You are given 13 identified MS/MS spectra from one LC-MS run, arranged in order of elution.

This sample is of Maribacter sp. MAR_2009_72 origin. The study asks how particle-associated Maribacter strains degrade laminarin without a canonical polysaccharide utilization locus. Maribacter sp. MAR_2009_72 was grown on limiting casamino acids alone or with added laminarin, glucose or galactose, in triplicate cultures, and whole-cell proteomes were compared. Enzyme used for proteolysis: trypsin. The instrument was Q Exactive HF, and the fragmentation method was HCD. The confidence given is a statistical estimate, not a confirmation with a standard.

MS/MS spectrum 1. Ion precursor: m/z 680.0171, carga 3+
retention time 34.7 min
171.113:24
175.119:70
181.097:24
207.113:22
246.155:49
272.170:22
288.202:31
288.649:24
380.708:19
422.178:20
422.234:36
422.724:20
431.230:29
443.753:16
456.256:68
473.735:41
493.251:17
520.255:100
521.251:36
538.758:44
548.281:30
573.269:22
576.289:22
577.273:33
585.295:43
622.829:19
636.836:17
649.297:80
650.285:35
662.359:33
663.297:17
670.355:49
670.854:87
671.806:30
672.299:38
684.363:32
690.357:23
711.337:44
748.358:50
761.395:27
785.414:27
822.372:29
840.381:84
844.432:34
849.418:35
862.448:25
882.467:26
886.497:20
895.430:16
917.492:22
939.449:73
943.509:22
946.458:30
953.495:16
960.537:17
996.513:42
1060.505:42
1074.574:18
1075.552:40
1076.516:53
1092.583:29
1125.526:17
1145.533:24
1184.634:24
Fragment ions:
| m/z | ion |
|---|---|
| 175.119 | y1 |
| 520.255 | y4 |
| 649.297 | y5 |
| 748.358 | y6 |
| 849.418 | y7 |
| 946.458 | y8 |
| 473.735 | y8++ |
| 1060.505 | y10 |
| 1092.583 | b12 |
| 456.256 | y4-CH4SO |
| 585.295 | y5-CH4SO |
| 684.363 | y6-CH4SO |
| 785.414 | y7-CH4SO |
| 996.513 | y10-CH4SO |
| 882.467 | y17-H2O++ |
| 576.289 | b6-H2O |
| 577.273 | b6-NH3 |
| 288.649 | b6-H2O++ |
| 690.357 | b7-NH3 |
| 761.395 | b8-NH3 |
| 380.708 | b8-H2O++ |
| 862.448 | b9-NH3 |
| 431.230 | b9-H2O++ |
| 960.537 | b10-H2O |
| 1074.574 | b12-H2O |
| 1075.552 | b12-NH3 |
| 636.836 | b14-H2O++ |
Putative IDs:
1) QGATVHIATVGGPTVEPTM[Oxidation]R	0.90
Chemical formula: C86H144N26O29S; Intensity explained: 46%; Measured neutral mass: 2037.029 Da

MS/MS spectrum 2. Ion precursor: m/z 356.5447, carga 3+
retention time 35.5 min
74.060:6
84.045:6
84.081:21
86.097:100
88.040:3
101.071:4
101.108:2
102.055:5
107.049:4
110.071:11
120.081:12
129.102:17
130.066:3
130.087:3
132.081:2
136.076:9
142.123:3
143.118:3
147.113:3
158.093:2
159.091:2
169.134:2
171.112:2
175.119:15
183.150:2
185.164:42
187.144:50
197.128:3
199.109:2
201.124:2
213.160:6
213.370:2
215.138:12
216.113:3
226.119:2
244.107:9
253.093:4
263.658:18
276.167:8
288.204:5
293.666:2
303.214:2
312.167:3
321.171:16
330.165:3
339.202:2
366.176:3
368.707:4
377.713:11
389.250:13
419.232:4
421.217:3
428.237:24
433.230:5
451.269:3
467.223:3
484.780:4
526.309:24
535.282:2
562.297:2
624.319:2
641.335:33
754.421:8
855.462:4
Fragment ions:
| m/z | ion |
|---|---|
| 175.119 | y1 |
| 276.167 | y2 |
| 389.250 | y3 |
| 526.309 | y4 |
| 263.658 | y4++ |
| 641.335 | y5 |
| 321.171 | y5++ |
| 754.421 | y6 |
| 377.713 | y6++ |
| 855.462 | y7 |
| 428.237 | y7++ |
| 484.780 | y8++ |
| 213.160 | b2 |
| 158.093 | y1-NH3 |
| 312.167 | y5-H2O++ |
| 368.707 | y6-H2O++ |
| 419.232 | y7-H2O++ |
| 185.164 | a2 |
| 187.144 | int. IT-CO |
| 197.128 | int. IT-H2O |
| 215.138 | int. IT |
| 253.093 | int. DH |
| 330.165 | int. TLD |
| 366.176 | int. LDH |
| 467.223 | int. TLDH |
| 74.060 | imm T |
| 86.097 | imm L/I |
| 88.040 | imm D |
| 110.071 | imm H |
Putative IDs:
1) VITLDHITR	0.99
Chemical formula: C47H82N14O14; Intensity explained: 74%; Measured neutral mass: 1066.612 Da

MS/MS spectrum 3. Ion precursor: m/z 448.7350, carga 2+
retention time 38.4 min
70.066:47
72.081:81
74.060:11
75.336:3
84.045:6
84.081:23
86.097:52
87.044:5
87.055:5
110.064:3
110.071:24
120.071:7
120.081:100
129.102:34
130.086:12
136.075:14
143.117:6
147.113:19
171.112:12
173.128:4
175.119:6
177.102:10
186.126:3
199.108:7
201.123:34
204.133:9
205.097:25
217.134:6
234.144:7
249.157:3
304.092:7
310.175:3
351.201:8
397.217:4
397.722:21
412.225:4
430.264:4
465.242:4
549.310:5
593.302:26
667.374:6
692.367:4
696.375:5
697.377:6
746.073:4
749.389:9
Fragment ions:
| m/z | ion |
|---|---|
| 147.113 | y1 |
| 204.133 | y2 |
| 351.201 | y3 |
| 465.242 | y4 |
| 593.302 | y6 |
| 692.367 | y7 |
| 749.389 | y8 |
| 205.097 | b2 |
| 129.102 | y1-H2O |
| 130.086 | y1-NH3 |
| 177.102 | a2 |
| 72.081 | imm V |
| 84.081 | imm K-NH3 |
| 87.055 | imm N |
| 120.081 | imm F |
Putative IDs:
1) FGVGANFGK	0.99
Chemical formula: C42H61N11O11; Intensity explained: 53%; Measured neutral mass: 895.455 Da

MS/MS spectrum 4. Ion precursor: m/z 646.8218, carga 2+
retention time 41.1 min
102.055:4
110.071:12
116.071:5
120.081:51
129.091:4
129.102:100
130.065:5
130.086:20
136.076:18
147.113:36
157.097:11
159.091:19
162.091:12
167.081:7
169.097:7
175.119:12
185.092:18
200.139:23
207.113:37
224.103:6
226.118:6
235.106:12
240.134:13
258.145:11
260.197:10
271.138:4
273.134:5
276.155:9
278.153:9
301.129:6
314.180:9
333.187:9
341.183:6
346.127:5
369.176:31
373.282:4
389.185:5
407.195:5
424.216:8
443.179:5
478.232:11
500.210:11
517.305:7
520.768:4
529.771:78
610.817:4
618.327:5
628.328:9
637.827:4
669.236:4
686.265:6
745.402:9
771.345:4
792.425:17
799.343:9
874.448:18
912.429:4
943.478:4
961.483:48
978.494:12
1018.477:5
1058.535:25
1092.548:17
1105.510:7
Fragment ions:
| m/z | ion |
|---|---|
| 147.113 | y1 |
| 260.197 | y2 |
| 373.282 | y3 |
| 745.402 | y6 |
| 874.448 | y7 |
| 961.483 | y8 |
| 1058.535 | y9 |
| 529.771 | y9++ |
| 235.106 | b2 |
| 129.102 | y1-H2O |
| 130.086 | y1-NH3 |
| 943.478 | y8-H2O |
| 520.768 | y9-H2O++ |
| 207.113 | a2 |
| 157.097 | int. SP-CO |
| 167.081 | int. SP-H2O |
| 185.092 | int. SP |
| 443.179 | int. PSEE |
| 686.265 | int. PSEENE |
| 102.055 | imm E |
| 120.081 | imm F |
Putative IDs:
1) FSPSEENELIK	0.99
Chemical formula: C57H89N13O21; Intensity explained: 56%; Measured neutral mass: 1291.629 Da

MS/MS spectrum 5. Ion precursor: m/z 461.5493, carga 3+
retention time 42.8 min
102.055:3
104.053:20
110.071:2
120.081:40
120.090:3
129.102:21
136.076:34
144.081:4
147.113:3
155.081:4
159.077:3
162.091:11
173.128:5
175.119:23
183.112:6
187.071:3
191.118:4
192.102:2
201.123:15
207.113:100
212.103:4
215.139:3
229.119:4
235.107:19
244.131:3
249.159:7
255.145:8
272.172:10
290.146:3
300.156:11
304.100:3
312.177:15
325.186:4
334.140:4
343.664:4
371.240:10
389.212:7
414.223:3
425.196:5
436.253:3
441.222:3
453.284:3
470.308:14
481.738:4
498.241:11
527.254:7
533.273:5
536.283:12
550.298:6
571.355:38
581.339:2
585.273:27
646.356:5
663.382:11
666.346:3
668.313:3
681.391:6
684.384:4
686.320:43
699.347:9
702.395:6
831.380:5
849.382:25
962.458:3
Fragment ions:
| m/z | ion |
|---|---|
| 175.119 | y1 |
| 312.177 | y2 |
| 441.222 | y3 |
| 498.241 | y4 |
| 585.273 | y5 |
| 686.320 | y6 |
| 343.664 | y6++ |
| 849.382 | y7 |
| 425.196 | y7++ |
| 962.458 | y8 |
| 481.738 | y8++ |
| 235.107 | b2 |
| 668.313 | y6-H2O |
| 831.380 | y7-H2O |
| 207.113 | a2 |
| 159.077 | int. AD-CO |
| 187.071 | int. AD |
| 201.123 | int. DL-CO |
| 229.119 | int. DL |
| 300.156 | int. ADL |
| 334.140 | int. FAD |
| 102.055 | imm E |
| 110.071 | imm H |
| 120.081 | imm F |
| 136.076 | imm Y |
Putative IDs:
1) SFADLYTSGEHR	0.99
Chemical formula: C60H87N17O21; Intensity explained: 59%; Measured neutral mass: 1381.626 Da

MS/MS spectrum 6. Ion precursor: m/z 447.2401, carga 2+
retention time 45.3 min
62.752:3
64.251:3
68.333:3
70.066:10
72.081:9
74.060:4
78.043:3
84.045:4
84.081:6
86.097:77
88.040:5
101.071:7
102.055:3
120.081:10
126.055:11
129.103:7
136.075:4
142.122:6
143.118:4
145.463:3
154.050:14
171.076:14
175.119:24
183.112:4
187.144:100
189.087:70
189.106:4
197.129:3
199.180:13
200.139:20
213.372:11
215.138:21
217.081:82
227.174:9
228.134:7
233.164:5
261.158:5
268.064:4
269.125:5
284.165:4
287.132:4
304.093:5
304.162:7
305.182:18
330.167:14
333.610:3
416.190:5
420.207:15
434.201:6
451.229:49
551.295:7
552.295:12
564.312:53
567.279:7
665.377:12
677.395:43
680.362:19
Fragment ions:
| m/z | ion |
|---|---|
| 175.119 | y1 |
| 304.162 | y2 |
| 451.229 | y3 |
| 564.312 | y4 |
| 677.395 | y5 |
| 217.081 | b2 |
| 330.167 | b3 |
| 287.132 | y2-NH3 |
| 434.201 | y3-NH3 |
| 189.087 | a2 |
| 199.180 | int. LL-CO |
| 227.174 | int. LL |
| 233.164 | int. LF-CO |
| 261.158 | int. LF |
| 84.045 | imm E-H2O |
| 86.097 | imm L/I |
| 102.055 | imm E |
| 120.081 | imm F |
Putative IDs:
1) SELLFER	0.99
Chemical formula: C40H64N10O13; Intensity explained: 54%; Measured neutral mass: 892.466 Da
Probably co-isolated: TILFDTGK, 2+, precursor 447.75. Ions: b2 215.138, y3 305.182, y4 420.207, y5 567.279, y6 680.362

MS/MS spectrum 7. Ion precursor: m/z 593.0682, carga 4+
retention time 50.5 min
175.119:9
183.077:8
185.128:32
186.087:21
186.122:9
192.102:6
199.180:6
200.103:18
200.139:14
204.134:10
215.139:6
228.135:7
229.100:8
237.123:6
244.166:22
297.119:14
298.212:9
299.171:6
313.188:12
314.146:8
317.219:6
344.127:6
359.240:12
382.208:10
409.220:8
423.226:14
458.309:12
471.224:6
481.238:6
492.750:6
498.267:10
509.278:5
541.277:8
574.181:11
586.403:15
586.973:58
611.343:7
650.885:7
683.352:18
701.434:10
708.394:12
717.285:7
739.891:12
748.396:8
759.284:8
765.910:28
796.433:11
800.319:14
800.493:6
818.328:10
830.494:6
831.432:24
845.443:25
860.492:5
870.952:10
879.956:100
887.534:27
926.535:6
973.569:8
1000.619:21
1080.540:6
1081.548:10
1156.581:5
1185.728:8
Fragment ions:
| m/z | ion |
|---|---|
| 175.119 | y1 |
| 359.240 | y3 |
| 458.309 | y4 |
| 586.403 | y5 |
| 701.434 | y6 |
| 800.493 | y7 |
| 887.534 | y8 |
| 1000.619 | y9 |
| 1185.728 | y11 |
| 650.885 | y12++ |
| 765.910 | y14++ |
| 831.432 | y15++ |
| 879.956 | y16++ |
| 586.973 | y16+++ |
| 185.128 | b2 |
| 313.188 | b3 |
| 498.267 | b5 |
| 611.343 | b6 |
| 708.394 | b7 |
| 870.952 | y16-H2O++ |
| 481.238 | b5-NH3 |
| 186.087 | int. AN |
| 186.122 | int. GK |
| 200.103 | int. AQ |
| 200.139 | int. NI-CO |
| 228.135 | int. NI |
| 229.100 | int. PM |
| 299.171 | int. ANI |
| 314.146 | int. QAN |
| 344.127 | int. PMD |
| 574.181 | int. PMDDD |
Putative IDs:
1) IAQANIPMDDDGKISVDKVIAR	0.99
Chemical formula: C101H173N29O34S; Intensity explained: 63%; Measured neutral mass: 2368.244 Da

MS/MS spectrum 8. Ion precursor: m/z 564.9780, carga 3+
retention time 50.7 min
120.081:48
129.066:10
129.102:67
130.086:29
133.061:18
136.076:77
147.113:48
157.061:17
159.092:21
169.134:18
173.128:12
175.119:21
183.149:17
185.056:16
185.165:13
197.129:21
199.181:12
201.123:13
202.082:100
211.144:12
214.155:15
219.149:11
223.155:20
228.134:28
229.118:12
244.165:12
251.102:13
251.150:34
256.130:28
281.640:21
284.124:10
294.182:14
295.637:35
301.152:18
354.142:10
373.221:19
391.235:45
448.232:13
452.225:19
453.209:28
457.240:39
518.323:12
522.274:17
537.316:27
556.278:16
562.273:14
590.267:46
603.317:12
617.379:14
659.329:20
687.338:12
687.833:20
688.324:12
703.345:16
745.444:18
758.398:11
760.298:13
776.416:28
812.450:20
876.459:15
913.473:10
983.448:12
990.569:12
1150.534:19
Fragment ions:
| m/z | ion |
|---|---|
| 133.061 | y1 |
| 990.569 | y9 |
| 251.150 | b2 |
| 453.209 | b4 |
| 590.267 | b5 |
| 295.637 | b5++ |
| 703.345 | b6 |
| 228.134 | y2-H2O |
| 229.118 | y2-NH3 |
| 223.155 | a2 |
| 562.273 | a5 |
Putative IDs:
1) HISDHLPVLAHVQLN	0.90
Chemical formula: C76H121N23O21; Intensity explained: 18%; Measured neutral mass: 1691.912 Da
Probably co-isolated: SNVQIDYNVHMPFK, 3+, precursor 564.61. Ions: y1 147.113, b2 202.082, y2 294.182, b3 301.152, y3 391.235, y4 522.274, y5 659.329, y6 758.398, y9 1150.534

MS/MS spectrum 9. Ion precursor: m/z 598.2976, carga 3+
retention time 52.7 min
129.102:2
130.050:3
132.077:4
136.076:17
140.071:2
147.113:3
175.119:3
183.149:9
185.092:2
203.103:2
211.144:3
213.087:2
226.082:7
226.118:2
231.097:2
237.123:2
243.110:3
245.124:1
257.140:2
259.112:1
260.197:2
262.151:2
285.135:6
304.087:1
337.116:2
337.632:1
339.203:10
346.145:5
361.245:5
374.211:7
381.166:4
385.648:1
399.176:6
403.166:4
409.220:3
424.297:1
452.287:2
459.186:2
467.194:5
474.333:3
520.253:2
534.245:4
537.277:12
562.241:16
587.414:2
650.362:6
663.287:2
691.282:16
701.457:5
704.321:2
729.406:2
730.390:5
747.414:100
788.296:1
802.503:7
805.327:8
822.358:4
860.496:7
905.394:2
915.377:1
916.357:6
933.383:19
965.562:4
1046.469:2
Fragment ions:
| m/z | ion |
|---|---|
| 175.119 | y1 |
| 262.151 | y2 |
| 409.220 | y3 |
| 537.277 | y4 |
| 650.362 | y5 |
| 747.414 | y6 |
| 374.211 | y6++ |
| 860.496 | y7 |
| 285.135 | b2 |
| 399.176 | b3 |
| 562.241 | b4 |
| 691.282 | b5 |
| 346.145 | b5++ |
| 805.327 | b6 |
| 403.166 | b6++ |
| 933.383 | b7 |
| 467.194 | b7++ |
| 1046.469 | b8 |
| 245.124 | y2-NH3 |
| 520.253 | y4-NH3 |
| 729.406 | y6-H2O |
| 730.390 | y6-NH3 |
| 381.166 | b3-H2O |
| 337.632 | b5-NH3++ |
| 788.296 | b6-NH3 |
| 915.377 | b7-H2O |
| 916.357 | b7-NH3 |
| 257.140 | a2 |
| 534.245 | a4 |
| 663.287 | a5 |
| 905.394 | a7 |
| 183.149 | int. LP-CO |
| 211.144 | int. LP |
| 243.110 | int. NQ |
| 339.203 | int. QLP |
| 452.287 | int. QLPI |
| 136.076 | imm Y |
Putative IDs:
1) HFNYENQLPIQFSR	0.99
Chemical formula: C82H117N23O23; Intensity explained: 80%; Measured neutral mass: 1791.871 Da

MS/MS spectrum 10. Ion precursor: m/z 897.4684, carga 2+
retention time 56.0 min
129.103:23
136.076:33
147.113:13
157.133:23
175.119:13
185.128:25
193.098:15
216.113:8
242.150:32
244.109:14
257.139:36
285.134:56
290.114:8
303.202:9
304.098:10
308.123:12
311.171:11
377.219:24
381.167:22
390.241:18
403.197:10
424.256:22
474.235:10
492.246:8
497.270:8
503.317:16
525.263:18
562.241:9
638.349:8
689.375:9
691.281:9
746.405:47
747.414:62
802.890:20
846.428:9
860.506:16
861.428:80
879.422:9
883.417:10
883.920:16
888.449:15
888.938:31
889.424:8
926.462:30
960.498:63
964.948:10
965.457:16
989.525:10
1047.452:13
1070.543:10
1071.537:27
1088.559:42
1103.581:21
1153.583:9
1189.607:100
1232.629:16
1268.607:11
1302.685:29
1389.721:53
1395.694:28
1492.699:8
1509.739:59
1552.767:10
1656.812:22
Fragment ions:
| m/z | ion |
|---|---|
| 147.113 | y1 |
| 303.202 | y3 |
| 390.241 | y4 |
| 503.317 | y5 |
| 689.375 | y7 |
| 746.405 | y8 |
| 861.428 | y9 |
| 960.498 | y10 |
| 1088.559 | y11 |
| 1189.607 | y12 |
| 1302.685 | y13 |
| 1389.721 | y14 |
| 1552.767 | y15 |
| 185.128 | b2 |
| 242.150 | b3 |
| 492.246 | b5 |
| 129.103 | y1-H2O |
| 1070.543 | y11-H2O |
| 1071.537 | y11-NH3 |
| 474.235 | b5-H2O |
| 157.133 | a2 |
| 888.449 | precursor-H2O++ |
| 290.114 | int. GYS-H2O |
| 308.123 | int. GYS |
| 136.076 | imm Y |
Putative IDs:
1) ALGYSLTQVDGGELSGVK	0.99
Chemical formula: C78H128N20O28; Intensity explained: 50%; Measured neutral mass: 1792.922 Da

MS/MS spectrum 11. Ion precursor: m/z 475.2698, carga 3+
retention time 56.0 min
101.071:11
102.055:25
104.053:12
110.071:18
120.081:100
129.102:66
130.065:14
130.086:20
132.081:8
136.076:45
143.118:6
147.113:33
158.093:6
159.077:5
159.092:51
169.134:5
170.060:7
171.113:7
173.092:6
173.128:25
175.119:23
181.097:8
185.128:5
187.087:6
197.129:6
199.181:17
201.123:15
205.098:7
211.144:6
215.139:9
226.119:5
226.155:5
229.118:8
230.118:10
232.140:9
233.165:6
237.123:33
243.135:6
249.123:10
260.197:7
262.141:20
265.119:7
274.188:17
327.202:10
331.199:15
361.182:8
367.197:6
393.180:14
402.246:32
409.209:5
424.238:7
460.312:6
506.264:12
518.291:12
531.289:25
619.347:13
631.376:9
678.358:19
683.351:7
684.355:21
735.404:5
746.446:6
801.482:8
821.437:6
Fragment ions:
| m/z | ion |
|---|---|
| 175.119 | y1 |
| 232.140 | y2 |
| 402.246 | y4 |
| 531.289 | y5 |
| 678.358 | y6 |
| 746.446 | b6 |
| 158.093 | y1-NH3 |
| 102.055 | imm E |
| 120.081 | imm F |
| 136.076 | imm Y |
Putative IDs:
1) IKELYVFEGLGR	0.90
Chemical formula: C67H106N16O18; Intensity explained: 30%; Measured neutral mass: 1422.788 Da

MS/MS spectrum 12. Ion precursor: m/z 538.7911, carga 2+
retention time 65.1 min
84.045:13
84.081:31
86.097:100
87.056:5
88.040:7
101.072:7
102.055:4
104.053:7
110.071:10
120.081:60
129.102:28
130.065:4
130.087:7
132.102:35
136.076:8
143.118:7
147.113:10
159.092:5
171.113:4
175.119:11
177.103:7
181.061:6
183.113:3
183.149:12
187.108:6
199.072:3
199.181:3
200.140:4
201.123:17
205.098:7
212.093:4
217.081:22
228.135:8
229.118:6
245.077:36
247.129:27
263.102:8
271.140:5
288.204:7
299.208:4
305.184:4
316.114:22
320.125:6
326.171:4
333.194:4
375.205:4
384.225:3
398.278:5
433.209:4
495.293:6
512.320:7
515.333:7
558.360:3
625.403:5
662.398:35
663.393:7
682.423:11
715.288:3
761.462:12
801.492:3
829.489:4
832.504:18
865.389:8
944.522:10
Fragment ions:
| m/z | ion |
|---|---|
| 175.119 | y1 |
| 288.204 | y2 |
| 515.333 | y4 |
| 662.398 | y5 |
| 761.462 | y6 |
| 832.504 | y7 |
| 245.077 | b2 |
| 316.114 | b3 |
| 944.522 | y8-NH3 |
| 88.040 | a1 |
| 217.081 | a2 |
| 143.118 | int. AV-CO |
| 171.113 | int. AV |
| 200.140 | int. NI-CO |
| 228.135 | int. NI |
| 375.205 | int. FNI |
| 84.045 | imm E-H2O |
| 86.097 | imm L/I |
| 87.056 | imm N |
| 102.055 | imm E |
| 120.081 | imm F |
Putative IDs:
1) DEAVFNILR	0.99
Chemical formula: C48H77N13O15; Intensity explained: 52%; Measured neutral mass: 1075.568 Da
Probably co-isolated: KLGVNLGFDL, 2+, precursor 538.31. Ions: y1 132.102, y2 247.129, b3 299.208, b4 398.278, b5 512.320, b6 625.403, b7 682.423, b8 829.489

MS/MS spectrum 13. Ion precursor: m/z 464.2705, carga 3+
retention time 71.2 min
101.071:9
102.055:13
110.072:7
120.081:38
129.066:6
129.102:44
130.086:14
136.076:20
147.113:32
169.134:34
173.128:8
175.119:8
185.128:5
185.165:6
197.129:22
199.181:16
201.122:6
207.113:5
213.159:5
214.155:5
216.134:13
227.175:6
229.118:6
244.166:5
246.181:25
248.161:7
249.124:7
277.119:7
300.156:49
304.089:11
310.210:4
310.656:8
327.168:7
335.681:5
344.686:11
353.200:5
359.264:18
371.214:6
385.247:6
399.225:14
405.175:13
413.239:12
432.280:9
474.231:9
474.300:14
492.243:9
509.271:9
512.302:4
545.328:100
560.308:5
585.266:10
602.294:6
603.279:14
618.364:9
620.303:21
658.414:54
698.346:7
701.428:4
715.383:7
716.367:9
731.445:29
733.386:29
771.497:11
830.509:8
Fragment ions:
| m/z | ion |
|---|---|
| 147.113 | y1 |
| 246.181 | y2 |
| 359.264 | y3 |
| 545.328 | y5 |
| 658.414 | y6 |
| 771.497 | y7 |
| 216.134 | b2 |
| 492.243 | b4 |
| 620.303 | b5 |
| 310.656 | b5++ |
| 733.386 | b6 |
| 129.102 | y1-H2O |
| 130.086 | y1-NH3 |
| 474.231 | b4-H2O |
| 602.294 | b5-H2O |
| 603.279 | b5-NH3 |
| 715.383 | b6-H2O |
| 716.367 | b6-NH3 |
| 185.128 | int. IA |
| 185.165 | int. LV-CO |
| 199.181 | int. LI-CO |
| 201.122 | int. DL-CO |
| 213.159 | int. LV |
| 227.175 | int. LI |
| 229.118 | int. DL |
| 249.124 | int. FE-CO |
| 277.119 | int. FE |
| 300.156 | int. IAD |
| 399.225 | int. ADLV |
| 405.175 | int. FEQ |
| 413.239 | int. LIAD |
| 101.071 | imm Q |
| 102.055 | imm E |
| 120.081 | imm F |
Putative IDs:
1) SKFEQLIADLVK	0.99
Chemical formula: C64H107N15O19; Intensity explained: 69%; Measured neutral mass: 1389.790 Da